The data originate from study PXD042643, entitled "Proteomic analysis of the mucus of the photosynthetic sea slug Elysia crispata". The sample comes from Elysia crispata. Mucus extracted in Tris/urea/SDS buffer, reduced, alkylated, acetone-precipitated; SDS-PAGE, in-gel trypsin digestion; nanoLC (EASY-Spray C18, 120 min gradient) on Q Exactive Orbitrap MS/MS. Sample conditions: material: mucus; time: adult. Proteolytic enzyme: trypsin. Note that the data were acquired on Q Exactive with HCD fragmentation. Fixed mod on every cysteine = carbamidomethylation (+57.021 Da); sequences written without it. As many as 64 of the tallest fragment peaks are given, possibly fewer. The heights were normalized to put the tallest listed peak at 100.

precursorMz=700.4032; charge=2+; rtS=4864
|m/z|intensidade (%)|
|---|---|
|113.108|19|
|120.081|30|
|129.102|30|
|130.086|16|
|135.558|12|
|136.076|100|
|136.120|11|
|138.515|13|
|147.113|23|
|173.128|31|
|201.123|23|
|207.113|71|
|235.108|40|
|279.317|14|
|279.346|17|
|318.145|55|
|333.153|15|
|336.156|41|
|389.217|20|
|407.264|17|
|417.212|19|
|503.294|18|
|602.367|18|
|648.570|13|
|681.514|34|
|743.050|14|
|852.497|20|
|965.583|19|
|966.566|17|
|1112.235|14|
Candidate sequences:
  AYTVLGQFLLFK, 99%
Error: +0.5 ppm
Cleavages seen: 6 of 11
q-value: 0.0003
Protein's organism: Elysia crispata
Neutral mass: 1398.792 Da
Order taken from the database: A1-Y2, G6-L9, L10-F11
Fragment annotation: 136.076 imm Y, 207.113 a2, 318.145 b3-H2O, 336.156 b3, 235.108 b2, 173.128 int TV-CO, 129.102 y1-H2O, 120.081 imm F, 147.113 y1, 201.123 int TV, 852.497 y7, 389.217 int QFL, 965.583 y8, 417.212 b4-H2O, 407.264 y3, 130.086 y1-NH3, 333.153 int GQF